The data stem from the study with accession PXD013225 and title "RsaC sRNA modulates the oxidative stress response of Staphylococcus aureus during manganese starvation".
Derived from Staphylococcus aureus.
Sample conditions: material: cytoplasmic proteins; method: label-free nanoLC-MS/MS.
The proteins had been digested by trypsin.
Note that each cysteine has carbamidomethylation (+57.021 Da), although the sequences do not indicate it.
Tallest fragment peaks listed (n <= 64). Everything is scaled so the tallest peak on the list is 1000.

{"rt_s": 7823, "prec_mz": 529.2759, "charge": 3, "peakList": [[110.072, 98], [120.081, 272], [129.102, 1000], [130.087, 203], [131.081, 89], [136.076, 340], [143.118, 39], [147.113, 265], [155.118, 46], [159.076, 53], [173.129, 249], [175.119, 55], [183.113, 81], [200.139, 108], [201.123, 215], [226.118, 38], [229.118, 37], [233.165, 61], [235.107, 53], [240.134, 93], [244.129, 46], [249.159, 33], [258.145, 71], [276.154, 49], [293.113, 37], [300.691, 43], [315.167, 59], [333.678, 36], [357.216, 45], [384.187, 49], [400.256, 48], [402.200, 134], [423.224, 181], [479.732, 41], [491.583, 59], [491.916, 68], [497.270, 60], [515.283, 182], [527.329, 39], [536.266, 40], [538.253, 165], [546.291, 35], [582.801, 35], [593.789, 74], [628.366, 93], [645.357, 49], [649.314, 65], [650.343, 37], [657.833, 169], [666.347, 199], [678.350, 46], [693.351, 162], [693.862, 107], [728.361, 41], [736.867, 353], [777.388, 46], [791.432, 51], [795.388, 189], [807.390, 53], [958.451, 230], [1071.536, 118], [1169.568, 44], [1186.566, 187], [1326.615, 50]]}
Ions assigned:
| m/z | ion |
|---|---|
| 147.113 | y(1) |
| 276.154 | y(2) |
| 423.224 | y(3) |
| 538.253 | y(4) |
| 666.347 | y(5) |
| 333.678 | y(5)++ |
| 795.388 | y(6) |
| 958.451 | y(7) |
| 479.732 | y(7)++ |
| 1071.536 | y(8) |
| 1186.566 | y(9) |
| 593.789 | y(9)++ |
| 657.833 | y(10)++ |
| 693.351 | y(11)++ |
| 736.867 | y(12)++ |
| 491.583 | y(12)+++ |
| 201.123 | b(2) |
| 400.256 | b(4) |
| 515.283 | b(5) |
| 258.145 | b(5)++ |
| 628.366 | b(6) |
| 791.432 | b(7) |
| 129.102 | y(1)-H2O |
| 130.087 | y(1)-NH3 |
| 649.314 | y(5)-NH3 |
| 728.361 | y(12)-NH3++ |
| 183.113 | b(2)-H2O |
| 497.270 | b(5)-H2O |
| 173.129 | a(2) |
| 131.081 | int SA-CO |
| 159.076 | int SA |
| 200.139 | int AK |
| 229.118 | int DI |
| 244.129 | int KD |
| 293.113 | int YE |
| 315.167 | int AKD |
| 357.216 | int KDI |
| 402.200 | int SAKD |
| 120.081 | Imm-F |
| 136.076 | Imm-Y |
| 491.916 | y(12)+++ M+1 |
Putative peptide: LSAKDIYEKDFEK
Chance of being right: 99%
Lower-ranked matches: none close
PTMs: none | Chemical formula: C72H112N16O24 | Error: +1.5 ppm | Intensity explained: 84% | Cleavages seen: 12 of 12 | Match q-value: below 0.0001 | Organism: Staphylococcus aureus | Order not fixed by the main ion series: none